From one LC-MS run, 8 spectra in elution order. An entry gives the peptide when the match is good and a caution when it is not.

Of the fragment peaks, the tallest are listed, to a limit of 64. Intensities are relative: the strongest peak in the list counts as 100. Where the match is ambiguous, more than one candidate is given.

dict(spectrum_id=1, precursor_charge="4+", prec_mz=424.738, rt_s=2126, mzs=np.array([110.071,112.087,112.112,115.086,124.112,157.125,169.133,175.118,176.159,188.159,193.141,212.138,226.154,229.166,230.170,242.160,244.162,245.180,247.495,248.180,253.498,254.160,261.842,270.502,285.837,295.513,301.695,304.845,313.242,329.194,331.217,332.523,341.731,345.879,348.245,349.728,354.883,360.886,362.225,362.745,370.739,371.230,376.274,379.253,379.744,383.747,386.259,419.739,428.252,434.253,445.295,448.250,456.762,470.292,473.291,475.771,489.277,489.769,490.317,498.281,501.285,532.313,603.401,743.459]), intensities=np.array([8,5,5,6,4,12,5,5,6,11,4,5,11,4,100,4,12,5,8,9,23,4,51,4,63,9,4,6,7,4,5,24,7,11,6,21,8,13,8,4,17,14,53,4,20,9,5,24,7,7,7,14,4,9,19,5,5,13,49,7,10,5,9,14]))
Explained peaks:
376.274  y1 +K[TMT6plex]
490.317  y2 +N
603.401  y3 +L
331.217  b1 +[TMT6plex]-T
244.162  b2++ +R
370.739  b4++ +PR
247.495  b4+++
428.252  b5++ +N[Deamidated]
285.837  b5+++
456.762  b6++ +G
304.845  b6+++
473.291  y2-NH3
743.459  y5-H3PO4
470.292  b2-NH3
362.225  b4-NH3++
419.739  b5-NH3++
448.250  b6-NH3++
498.281  b7-H3PO4++
112.087  imm(R-NH3)
230.170  cleaved tag
Ranked matches:
#1 [TMT6plex]-TRPRN[Deamidated]GT[Phospho]LNK[TMT6plex], 90%

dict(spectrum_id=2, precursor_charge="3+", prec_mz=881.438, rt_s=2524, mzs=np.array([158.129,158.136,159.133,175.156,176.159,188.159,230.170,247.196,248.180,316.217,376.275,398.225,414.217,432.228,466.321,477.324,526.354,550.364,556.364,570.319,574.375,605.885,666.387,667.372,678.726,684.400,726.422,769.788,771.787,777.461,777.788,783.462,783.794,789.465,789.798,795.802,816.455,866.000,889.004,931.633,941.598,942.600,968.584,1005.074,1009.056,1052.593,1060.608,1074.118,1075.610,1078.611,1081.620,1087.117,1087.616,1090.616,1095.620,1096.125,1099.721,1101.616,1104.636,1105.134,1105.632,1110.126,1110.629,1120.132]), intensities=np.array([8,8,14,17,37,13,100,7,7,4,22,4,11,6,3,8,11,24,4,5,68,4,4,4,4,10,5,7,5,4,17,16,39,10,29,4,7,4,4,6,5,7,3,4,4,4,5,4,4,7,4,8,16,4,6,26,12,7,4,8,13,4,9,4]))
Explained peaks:
376.275  y1 +K[TMT6plex]
477.324  y2 +T
574.375  y3 +P
931.633  y4 +K[TMT6plex]
466.321  y4++
1099.721  y6 +PA
550.364  y6++
556.364  y3-H2O
605.885  y7-NH3++
414.217  b2-H3PO4
570.319  b3-H3PO4
726.422  b4-H3PO4
526.354  internal PAK[TMT6plex]
230.170  cleaved tag
Ranked matches:
#1 [TMT6plex]-S[Phospho]DRRS[Phospho]VAS[Phospho]SQPAK[TMT6plex]PTK[TMT6plex], 15%
#2 [TMT6plex]-S[Phospho]DRRS[Phospho]VASS[Phospho]QPAK[TMT6plex]PTK[TMT6plex], 15%
#3 [TMT6plex]-SDRRS[Phospho]VAS[Phospho]S[Phospho]QPAK[TMT6plex]PTK[TMT6plex], 15%
#4 [TMT6plex]-S[Phospho]DRRSVAS[Phospho]S[Phospho]QPAK[TMT6plex]PTK[TMT6plex], 10%
#5 anything else, 45%
The fragments leave the site open.

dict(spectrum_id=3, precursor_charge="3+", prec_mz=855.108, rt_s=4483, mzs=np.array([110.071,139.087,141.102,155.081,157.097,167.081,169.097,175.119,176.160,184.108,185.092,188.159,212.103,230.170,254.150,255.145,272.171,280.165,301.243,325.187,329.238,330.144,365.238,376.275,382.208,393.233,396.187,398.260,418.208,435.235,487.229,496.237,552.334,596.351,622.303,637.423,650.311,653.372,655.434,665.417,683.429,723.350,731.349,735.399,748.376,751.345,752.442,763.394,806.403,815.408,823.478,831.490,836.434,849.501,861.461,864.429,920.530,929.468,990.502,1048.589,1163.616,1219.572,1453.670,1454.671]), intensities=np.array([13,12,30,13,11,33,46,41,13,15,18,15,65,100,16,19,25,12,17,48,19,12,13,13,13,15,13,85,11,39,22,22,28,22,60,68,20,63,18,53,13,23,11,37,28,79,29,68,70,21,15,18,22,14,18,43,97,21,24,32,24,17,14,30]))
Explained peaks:
175.119  y1 +R
272.171  y2 +P
596.351  y5 +PVQ
653.372  y6 +G
752.442  y7 +V
823.478  y8 +A
920.530  y9 +P
1048.589  y11 +GA
1163.616  y12 +N[Deamidated]
329.238  b1 +[TMT6plex]-V
496.237  b2 +S[Phospho]
650.311  b4 +PG
763.394  b5 +L
255.145  y2-NH3
398.260  b2-H3PO4
552.334  b4-H3PO4
665.417  b5-H3PO4
849.501  b7-H3PO4
929.468  b7-H2O
301.243  a1
735.399  a5
254.150  internal VGP
325.187  internal PNL
382.208  internal GPVQ
396.187  internal PSPN
230.170  cleaved tag
Ranked matches:
#1 [TMT6plex]-VS[Phospho]PGLPSPNLEN[Deamidated]GAPAVGPVQPR, 90%

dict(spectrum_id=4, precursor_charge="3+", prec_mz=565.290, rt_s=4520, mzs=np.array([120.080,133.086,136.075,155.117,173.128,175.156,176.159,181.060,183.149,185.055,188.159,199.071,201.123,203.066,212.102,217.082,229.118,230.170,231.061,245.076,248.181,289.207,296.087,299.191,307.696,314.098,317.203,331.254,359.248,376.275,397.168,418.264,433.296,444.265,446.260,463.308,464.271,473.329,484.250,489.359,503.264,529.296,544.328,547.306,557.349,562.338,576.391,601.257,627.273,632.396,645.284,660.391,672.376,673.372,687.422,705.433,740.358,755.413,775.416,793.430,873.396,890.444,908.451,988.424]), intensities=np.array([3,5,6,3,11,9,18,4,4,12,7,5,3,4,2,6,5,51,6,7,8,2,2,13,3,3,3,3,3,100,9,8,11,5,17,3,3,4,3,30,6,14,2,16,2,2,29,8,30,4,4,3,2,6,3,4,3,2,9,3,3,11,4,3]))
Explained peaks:
376.275  y1 +K[TMT6plex]
489.359  y2 +L
576.391  y3 +S
705.433  y4 +E
397.168  b1 +[TMT6plex]-S[Phospho]
645.284  b3 +FT
873.396  b5 +LD
988.424  b6 +D
359.248  y1-NH3
687.422  y4-H2O
446.260  b2-H3PO4
547.306  b3-H3PO4
627.273  b3-H2O
660.391  b4-H3PO4
740.358  b4-H2O
775.416  b5-H3PO4
890.444  b6-H3PO4
173.128  internal SL-CO
199.071  internal ES-H2O
201.123  internal SL
203.066  internal DD-CO
217.082  internal ES
229.118  internal LD
231.061  internal DD
245.076  internal DE
120.080  imm(F)
230.170  cleaved tag
Ranked matches:
#1 [TMT6plex]-S[Phospho]FTLDDESLK[TMT6plex] picked at isotope +1, 95%

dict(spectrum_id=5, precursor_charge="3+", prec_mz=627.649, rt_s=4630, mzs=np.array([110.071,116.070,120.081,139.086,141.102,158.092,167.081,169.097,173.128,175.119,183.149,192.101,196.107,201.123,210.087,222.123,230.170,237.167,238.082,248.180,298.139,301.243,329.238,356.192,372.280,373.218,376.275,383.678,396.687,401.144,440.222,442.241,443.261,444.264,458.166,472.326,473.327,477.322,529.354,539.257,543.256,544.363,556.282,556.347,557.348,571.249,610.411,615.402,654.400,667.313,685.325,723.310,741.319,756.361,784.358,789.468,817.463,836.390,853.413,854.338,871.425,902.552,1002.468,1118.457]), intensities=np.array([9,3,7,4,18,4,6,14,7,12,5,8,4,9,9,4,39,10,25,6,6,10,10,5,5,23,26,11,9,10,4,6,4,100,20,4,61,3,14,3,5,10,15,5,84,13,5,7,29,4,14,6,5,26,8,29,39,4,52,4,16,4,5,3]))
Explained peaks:
175.119  y1 +R
373.218  y3 +PT
854.338  y7
329.238  b1 +[TMT6plex]-V
444.264  b2 +D
557.348  b3 +L
654.400  b4 +P
817.463  b5 +Y
158.092  y1-NH3
356.192  y3-NH3
442.241  y4-H3PO4
556.282  y5-H3PO4
685.325  y6-H3PO4
756.361  y7-H3PO4
853.413  y8-H3PO4
301.243  a1
529.354  a3
789.468  a5
141.102  internal PA-CO
169.097  internal PA
298.139  internal PAE
230.170  cleaved tag
Ranked matches:
#1 [TMT6plex]-VDLPYIPAENS[Phospho]PTR, 99%

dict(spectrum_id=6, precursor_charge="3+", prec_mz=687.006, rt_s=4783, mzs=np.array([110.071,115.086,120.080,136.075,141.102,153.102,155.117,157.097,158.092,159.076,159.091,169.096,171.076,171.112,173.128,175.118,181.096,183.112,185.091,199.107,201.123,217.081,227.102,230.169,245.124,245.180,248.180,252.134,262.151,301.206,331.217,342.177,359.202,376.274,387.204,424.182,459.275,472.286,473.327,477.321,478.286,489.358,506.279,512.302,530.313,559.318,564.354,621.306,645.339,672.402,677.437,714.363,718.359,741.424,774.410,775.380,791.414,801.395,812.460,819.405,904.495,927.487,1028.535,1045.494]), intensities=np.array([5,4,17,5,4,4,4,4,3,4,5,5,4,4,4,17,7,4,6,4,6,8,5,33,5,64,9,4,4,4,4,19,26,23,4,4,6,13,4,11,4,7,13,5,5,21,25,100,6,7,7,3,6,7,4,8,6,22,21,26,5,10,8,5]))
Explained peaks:
175.118  y1 +R
262.151  y2 +S
359.202  y3 +P
472.286  y4 +L
559.318  y5 +S
672.402  y6 +L
506.279  b2 +[TMT6plex]-EF
621.306  b3 +D
718.359  b4 +P
819.405  b5 +T
158.092  y1-NH3
245.124  y2-NH3
342.177  y3-NH3
741.424  y7-H3PO4
812.460  y8-H3PO4
927.487  y9-H3PO4
1028.535  y10-H3PO4
801.395  b5-H2O
331.217  a1
478.286  a2
791.414  a5
157.097  internal PS-CO
171.112  internal PT-CO
173.128  internal LS-CO
181.096  internal PT-H2O
183.112  internal LS-H2O
185.091  internal PS
199.107  internal PT
201.123  internal LS
217.081  internal TD
120.080  imm(F)
230.169  cleaved tag
Ranked matches:
#1 [TMT6plex]-EFDPTITDAS[Phospho]LSLPSR picked at isotope +1, 99%

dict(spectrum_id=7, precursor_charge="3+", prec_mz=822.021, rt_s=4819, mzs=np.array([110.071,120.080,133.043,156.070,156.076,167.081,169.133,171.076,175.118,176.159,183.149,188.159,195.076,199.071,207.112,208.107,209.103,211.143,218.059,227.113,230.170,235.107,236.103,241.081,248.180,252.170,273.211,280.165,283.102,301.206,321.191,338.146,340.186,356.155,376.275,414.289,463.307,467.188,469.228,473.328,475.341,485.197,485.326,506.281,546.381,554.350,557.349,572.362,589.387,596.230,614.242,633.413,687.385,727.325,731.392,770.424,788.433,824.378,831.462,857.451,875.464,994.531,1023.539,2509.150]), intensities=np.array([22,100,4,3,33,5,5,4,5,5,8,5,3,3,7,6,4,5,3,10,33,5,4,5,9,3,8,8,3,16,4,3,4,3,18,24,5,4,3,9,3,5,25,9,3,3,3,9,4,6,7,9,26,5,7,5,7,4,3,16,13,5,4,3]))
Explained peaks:
156.076  y1 +H
227.113  y2 +A
356.155  y3 +E
485.197  y4 +E
614.242  y5 +E
727.325  y6 +I
824.378  y7 +P
301.206  b1 +[TMT6plex]-A
414.289  b2 +L
485.326  b3 +A
572.362  b4 +S
687.385  b5 +N[Deamidated]
209.103  y2-H2O
338.146  y3-H2O
467.188  y4-H2O
596.230  y5-H2O
554.350  b4-H2O
770.424  b6-H3PO4
857.451  b7-H3PO4
273.211  a1
183.149  internal PI-CO
207.112  internal SF-CO
211.143  internal PI
218.059  internal GC[Carbamidomethyl]
235.107  internal SF
340.186  internal PIE
469.228  internal PIEE
110.071  imm(H)
120.080  imm(F)
133.043  imm(C(cam))
230.170  cleaved tag
Ranked matches:
#1 [TMT6plex]-ALASN[Deamidated]T[Phospho]SFFSGC[Carbamidomethyl]SPIEEEAH, 90%

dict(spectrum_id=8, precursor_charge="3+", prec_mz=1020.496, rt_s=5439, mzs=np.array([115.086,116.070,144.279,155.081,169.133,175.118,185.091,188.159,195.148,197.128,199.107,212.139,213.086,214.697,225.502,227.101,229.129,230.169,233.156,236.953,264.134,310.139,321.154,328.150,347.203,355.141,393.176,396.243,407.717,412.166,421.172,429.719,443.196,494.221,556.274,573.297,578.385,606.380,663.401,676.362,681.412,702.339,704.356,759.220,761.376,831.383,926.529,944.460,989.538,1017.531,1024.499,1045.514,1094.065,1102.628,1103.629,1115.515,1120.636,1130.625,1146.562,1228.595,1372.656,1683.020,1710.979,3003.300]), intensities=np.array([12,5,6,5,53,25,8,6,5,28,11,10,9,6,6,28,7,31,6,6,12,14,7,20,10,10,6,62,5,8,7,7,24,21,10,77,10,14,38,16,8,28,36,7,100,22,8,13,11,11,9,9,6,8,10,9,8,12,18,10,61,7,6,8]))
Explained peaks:
175.118  y1 +R
347.203  y3 +TA
573.297  y5 +PE
702.339  y6 +E
831.383  y7 +E
944.460  y8 +L
1045.514  y9 +T
1146.562  y10 +T
1372.656  y12 +PE
494.221  b2 +[TMT6plex]-PS[Phospho]
704.356  b4 +PL
761.376  b5 +G
1115.515  b8 +PPC[Carbamidomethyl]
1228.595  b9 +L
229.129  y2-NH3
556.274  y5-NH3
396.243  b2-H3PO4
606.380  b4-H3PO4
663.401  b5-H3PO4
1017.531  b8-H3PO4
1130.625  b9-H3PO4
676.362  a4
155.081  internal GP
169.133  internal PV-CO
185.091  internal DP-CO
197.128  internal PV
199.107  internal PE-CO
213.086  internal DP
227.101  internal PE
310.139  internal PET-H2O
328.150  internal PET
355.141  internal PPC[Carbamidomethyl]
412.166  internal GPPC[Carbamidomethyl]
230.169  cleaved tag
Ranked matches:
#1 [TMT6plex]-PS[Phospho]PLGPPC[Carbamidomethyl]LPVM[Oxidation]DPETTLEEPETAR picked at isotope +1, 99%

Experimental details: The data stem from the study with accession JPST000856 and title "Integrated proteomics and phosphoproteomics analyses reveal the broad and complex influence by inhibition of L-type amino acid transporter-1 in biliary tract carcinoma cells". The sample material stems from Homo sapiens. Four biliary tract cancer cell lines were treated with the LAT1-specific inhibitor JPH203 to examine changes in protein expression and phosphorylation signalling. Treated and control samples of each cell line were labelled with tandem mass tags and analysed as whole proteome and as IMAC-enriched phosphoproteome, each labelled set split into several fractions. Cells treated with JPH203 for 1 day; proteins digested, TMT-labelled, phosphopeptides enriched by immobilized metal affinity chromatography (IMAC) or whole proteome analysed; fractionated; LC-MS/MS on Q Exactive with MS2-based TMT quantitation. Recorded for this sample: strain: KKU-100; material: biliary tract cancer cells; extract: IMAC phosphopeptide enrichment. Peptides were produced with trypsin as the protease. Acquired on Q Exactive.